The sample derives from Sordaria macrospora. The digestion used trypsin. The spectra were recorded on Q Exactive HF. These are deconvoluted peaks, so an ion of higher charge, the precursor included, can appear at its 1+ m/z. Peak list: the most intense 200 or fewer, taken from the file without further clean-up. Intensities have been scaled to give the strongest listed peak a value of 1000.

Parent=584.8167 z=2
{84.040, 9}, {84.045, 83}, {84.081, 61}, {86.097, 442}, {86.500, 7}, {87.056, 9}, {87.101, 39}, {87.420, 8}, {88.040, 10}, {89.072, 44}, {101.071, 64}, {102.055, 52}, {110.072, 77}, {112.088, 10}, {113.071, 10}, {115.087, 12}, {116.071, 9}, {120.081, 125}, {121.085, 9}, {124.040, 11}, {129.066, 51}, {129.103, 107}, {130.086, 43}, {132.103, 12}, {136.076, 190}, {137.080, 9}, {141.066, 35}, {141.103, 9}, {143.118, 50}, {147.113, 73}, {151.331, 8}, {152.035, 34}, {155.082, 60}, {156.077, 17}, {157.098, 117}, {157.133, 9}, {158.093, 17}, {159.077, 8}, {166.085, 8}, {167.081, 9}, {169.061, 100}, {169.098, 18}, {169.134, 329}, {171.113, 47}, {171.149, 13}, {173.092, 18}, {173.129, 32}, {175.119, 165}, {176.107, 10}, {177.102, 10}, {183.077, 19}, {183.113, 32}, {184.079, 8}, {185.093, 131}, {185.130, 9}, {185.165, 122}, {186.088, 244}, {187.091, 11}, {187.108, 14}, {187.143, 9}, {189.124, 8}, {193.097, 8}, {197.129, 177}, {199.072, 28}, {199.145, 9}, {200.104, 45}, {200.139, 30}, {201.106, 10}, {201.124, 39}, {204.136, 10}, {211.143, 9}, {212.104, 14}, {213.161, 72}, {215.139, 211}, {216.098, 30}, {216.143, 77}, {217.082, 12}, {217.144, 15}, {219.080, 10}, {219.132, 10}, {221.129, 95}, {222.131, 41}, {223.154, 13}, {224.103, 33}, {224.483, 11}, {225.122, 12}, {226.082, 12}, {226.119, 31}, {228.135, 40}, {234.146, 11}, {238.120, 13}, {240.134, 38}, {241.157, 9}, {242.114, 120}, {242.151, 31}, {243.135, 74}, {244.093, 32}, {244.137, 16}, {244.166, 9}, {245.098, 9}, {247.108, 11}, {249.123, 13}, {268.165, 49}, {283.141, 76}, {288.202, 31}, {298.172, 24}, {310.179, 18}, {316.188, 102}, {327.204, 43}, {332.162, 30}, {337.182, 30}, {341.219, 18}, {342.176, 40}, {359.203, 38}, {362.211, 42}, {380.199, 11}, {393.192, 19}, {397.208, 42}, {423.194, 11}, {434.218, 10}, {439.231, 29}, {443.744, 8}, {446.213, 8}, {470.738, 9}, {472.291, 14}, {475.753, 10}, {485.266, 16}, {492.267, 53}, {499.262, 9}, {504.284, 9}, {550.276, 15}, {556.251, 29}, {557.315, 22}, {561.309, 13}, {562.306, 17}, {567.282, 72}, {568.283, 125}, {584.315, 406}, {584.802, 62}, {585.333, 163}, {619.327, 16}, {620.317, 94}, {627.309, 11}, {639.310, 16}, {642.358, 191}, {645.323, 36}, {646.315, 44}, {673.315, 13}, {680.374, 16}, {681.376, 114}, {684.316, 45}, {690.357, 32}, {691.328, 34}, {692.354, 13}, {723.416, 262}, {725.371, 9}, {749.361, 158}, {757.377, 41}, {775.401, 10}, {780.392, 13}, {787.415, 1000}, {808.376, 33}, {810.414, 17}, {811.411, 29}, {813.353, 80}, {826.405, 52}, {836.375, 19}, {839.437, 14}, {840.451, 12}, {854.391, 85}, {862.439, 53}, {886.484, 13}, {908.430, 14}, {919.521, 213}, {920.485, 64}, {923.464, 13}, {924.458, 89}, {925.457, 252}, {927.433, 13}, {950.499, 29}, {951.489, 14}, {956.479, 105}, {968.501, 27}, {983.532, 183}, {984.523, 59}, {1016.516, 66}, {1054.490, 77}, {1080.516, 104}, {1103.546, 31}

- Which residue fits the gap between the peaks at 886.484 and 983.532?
  The residue mass of proline (P) is 97.053, which matches the gap of 97.048.

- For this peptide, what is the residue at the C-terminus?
  R = arginine.

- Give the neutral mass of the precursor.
  A neutral mass of 1167.619 Da follows from (m/z − 1.00728) × 2.

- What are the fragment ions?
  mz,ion
175.119,y1
359.203,y3
472.291,y4
619.327,y5
690.357,y6
787.415,y7
886.484,y8
443.744,y8²⁺
983.532,y9
492.267,y9²⁺
186.088,b2
283.141,b3
810.414,b8
342.176,y3-NH3
723.416,y7-CH4SO
169.061,b2-NH3
158.093,a2
268.165,VPA internal
332.162,AM[Oxidation]I internal
84.045,immonium Q-NH3
86.097,immonium L/I
101.071,immonium Q
112.088,immonium R-NH3
87.101,immonium L/I 13C
187.091,b2 13C

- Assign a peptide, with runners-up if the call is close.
  GQPVPAM[Oxidation]IPSR
Match probability: 90%
Runners-up: none

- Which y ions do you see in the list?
  y1, y3, y4, y5, y6, y7, y8 and y9.

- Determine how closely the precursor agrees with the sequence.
  theoretical_mz=584.8108; error=+10.1 ppm.

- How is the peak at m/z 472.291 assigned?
  That's y4 at m/z 472.291, in other words the last 4 residues (IPSR), charge 1+.

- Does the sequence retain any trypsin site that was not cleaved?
  Zero missed sites.